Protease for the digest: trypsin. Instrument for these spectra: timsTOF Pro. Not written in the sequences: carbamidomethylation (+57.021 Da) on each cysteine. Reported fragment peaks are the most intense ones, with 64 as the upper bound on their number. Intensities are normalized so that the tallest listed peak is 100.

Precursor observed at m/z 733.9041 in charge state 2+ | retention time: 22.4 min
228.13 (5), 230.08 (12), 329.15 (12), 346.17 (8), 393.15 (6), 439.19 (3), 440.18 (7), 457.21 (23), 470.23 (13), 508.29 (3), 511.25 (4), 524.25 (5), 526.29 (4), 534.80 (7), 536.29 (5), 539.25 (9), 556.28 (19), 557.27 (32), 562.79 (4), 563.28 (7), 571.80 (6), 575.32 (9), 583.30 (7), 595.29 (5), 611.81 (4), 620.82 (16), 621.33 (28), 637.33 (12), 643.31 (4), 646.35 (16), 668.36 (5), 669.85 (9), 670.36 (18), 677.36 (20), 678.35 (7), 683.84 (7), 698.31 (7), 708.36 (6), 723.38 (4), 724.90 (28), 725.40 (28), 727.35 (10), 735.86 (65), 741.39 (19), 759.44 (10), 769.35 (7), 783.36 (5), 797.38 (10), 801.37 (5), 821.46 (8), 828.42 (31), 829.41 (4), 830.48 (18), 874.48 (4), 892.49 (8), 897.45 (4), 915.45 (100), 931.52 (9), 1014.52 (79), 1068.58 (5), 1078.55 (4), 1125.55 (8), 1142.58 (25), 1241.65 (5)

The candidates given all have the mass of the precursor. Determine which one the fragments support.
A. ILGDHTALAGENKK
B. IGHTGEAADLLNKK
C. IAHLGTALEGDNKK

Option A, ILGDHTALAGENKK. b and y ions matched: 15 for A, 3 for B and 3 for C.

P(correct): 0.99
Fragment matches: 508.29 = a5, 534.80 = y10^2+, 536.29 = b5, 575.32 = y5, 583.30 = y11-H2O^2+, 611.81 = y12-H2O^2+, 620.82 = y12^2+, 637.33 = b6, 646.35 = y6, 668.36 = y13-H2O^2+, 677.36 = y13^2+, 708.36 = b7, 724.90 = p-H2O^2+, 725.40 = p-NH3^2+, 759.44 = y7, 821.46 = b8, 830.48 = y8, 874.48 = b9-H2O, 892.49 = b9, 931.52 = y9, 1068.58 = y10, 1078.55 = b11